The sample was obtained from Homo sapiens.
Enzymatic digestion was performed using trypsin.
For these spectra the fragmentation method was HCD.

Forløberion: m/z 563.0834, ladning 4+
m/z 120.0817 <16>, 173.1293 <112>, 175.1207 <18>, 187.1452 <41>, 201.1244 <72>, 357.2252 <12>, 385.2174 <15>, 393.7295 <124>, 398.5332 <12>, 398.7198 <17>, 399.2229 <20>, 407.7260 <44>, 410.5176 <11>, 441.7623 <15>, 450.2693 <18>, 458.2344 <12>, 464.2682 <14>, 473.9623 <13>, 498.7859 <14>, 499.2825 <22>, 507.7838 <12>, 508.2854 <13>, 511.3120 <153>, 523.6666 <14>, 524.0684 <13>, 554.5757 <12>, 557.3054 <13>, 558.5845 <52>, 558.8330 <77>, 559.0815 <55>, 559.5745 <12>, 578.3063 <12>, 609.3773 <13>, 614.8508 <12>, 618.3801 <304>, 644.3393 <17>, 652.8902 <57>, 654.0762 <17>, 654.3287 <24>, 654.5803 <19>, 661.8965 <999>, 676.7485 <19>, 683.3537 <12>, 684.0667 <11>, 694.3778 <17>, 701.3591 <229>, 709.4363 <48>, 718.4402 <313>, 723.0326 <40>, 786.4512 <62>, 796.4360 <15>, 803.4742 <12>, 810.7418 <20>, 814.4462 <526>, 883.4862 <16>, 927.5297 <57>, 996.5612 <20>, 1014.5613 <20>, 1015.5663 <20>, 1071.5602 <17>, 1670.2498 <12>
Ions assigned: 173.1293 -> a2 | 175.1207 -> y1 | 201.1244 -> b2 | 357.2252 -> b3 | 398.7198 -> b8-H2O 2+ | 407.7260 -> b8 2+ | 464.2682 -> b9 2+ | 507.7838 -> b10 2+ | 508.2854 -> b10 2+ isotope | 511.3120 -> y8 2+ | 557.3054 -> b5 | 558.5845 -> p-H2O 4+ | 558.8330 -> p-H2O 4+ isotope | 559.0815 -> p-H2O 4+ 2nd isotope | 609.3773 -> y10-H2O 2+ | 614.8508 -> b12 2+ | 618.3801 -> y10 2+ | 644.3393 -> b6 | 652.8902 -> y11-H2O 2+ | 661.8965 -> y11 2+ | 683.3537 -> b7-H2O | 701.3591 -> b7 | 709.4363 -> y12-H2O 2+ | 718.4402 -> y12 2+ | 786.4512 -> a8 | 796.4360 -> b8-H2O | 814.4462 -> b8 | 927.5297 -> b9 | 1014.5613 -> b10 | 1015.5663 -> b10 isotope
Proposed peptides:
* TVREASGLLSLTSTLYLRLR, probability 99%
Calculated monoisotopic mass: 2248.2903 Da | Precursor error: +6.3 ppm | Species: Homo sapiens